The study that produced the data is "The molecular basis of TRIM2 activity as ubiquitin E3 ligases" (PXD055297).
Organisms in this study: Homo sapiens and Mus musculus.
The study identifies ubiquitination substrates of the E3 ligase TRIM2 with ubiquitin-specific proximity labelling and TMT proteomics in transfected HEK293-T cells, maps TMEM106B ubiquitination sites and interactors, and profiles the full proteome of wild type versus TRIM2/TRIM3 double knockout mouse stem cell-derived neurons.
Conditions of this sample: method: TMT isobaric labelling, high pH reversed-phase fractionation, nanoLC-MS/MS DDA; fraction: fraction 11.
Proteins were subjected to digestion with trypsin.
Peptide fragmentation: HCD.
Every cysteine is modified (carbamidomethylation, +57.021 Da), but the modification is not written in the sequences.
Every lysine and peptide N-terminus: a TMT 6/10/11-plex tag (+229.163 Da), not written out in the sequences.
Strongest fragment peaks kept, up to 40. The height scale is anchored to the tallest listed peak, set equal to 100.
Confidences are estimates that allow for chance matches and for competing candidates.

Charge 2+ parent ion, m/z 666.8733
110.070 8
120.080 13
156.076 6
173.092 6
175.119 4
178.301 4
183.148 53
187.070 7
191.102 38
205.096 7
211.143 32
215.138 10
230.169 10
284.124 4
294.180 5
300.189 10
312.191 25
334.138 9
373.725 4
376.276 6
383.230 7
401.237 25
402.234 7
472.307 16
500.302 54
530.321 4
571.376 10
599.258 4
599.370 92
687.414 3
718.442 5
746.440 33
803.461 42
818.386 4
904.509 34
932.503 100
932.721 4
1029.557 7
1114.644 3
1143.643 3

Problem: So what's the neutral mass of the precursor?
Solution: The calculation (m/z − 1.00728) × 2 returns 1331.732 Da.

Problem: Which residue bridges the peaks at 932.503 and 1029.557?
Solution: Difference 97.054, in line with proline (P) (residue mass 97.053).

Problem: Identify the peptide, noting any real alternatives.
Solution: GNVVFGEPITA
Posterior probability: 0.99

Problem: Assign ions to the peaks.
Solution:
932.503 → b7
599.370 → b4
500.302 → b3
183.148 → internal-PI-CO
803.461 → b6
191.102 → y2
904.509 → a7
746.440 → b5
211.143 → internal-PI
312.191 → internal-PIT
401.237 → b2
472.307 → a3
120.080 → imm F
230.169 → intact tag
215.138 → internal-IT
571.376 → a4
334.138 → internal-FGE
1029.557 → b8
187.070 → internal-GE
205.096 → internal-FG
383.230 → y4-H2O
173.092 → y2-H2O
294.180 → internal-PIT-H2O
718.442 → a5
284.124 → internal-GEP

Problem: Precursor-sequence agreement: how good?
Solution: Theoretical m/z 666.8717; mass error +2.4 ppm.

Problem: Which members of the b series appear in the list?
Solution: b2, b3, b4, b5, b6, b7 and b8.